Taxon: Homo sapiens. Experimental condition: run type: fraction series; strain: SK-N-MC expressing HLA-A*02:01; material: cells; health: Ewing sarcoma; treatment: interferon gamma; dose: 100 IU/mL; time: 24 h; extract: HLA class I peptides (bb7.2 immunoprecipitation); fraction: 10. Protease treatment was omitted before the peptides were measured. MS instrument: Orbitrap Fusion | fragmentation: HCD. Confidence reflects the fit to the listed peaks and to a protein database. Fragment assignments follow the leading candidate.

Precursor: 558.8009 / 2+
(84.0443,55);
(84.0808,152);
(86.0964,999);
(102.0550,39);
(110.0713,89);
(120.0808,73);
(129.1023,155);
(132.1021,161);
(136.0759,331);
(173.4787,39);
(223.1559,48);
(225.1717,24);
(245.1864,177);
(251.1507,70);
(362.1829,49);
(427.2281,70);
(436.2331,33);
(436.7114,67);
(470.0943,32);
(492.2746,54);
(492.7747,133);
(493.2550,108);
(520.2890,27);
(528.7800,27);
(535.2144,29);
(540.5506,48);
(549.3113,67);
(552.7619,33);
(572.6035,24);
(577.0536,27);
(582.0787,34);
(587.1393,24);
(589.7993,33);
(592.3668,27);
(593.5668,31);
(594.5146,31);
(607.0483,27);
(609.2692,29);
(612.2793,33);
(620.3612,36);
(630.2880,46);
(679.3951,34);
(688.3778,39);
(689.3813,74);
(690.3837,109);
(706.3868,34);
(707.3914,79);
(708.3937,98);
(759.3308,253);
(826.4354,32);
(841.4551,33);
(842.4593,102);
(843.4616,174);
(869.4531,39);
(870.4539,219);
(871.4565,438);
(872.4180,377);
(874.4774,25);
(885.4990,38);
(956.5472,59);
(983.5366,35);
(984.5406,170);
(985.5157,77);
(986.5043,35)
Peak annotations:
  132.1021 y1
  245.1864 y2
  251.1507 b2
  630.2880 b5
  759.3308 b6
  872.4180 b7
  436.7114 b7(2+)
  493.2550 b8(2+)
  362.1829 b3-H2O
  612.2793 b5-H2O
  223.1559 a2
  84.0443 imm. E-H2O
  86.0964 imm. L/I
  102.0550 imm. E
  110.0713 imm. H
  136.0759 imm. Y
Putative peptide: HLESYEILL
Posterior probability: 98%
PTMs: none
Formula: C52H81N11O16
Precursor error: +0.9 ppm
Source protein: WASH complex subunit 4 (WASHC4, Q2M389)
Protein positions: 649-657
Species: Homo sapiens
Order not shown by the fragments: H1-L2, E3-Y5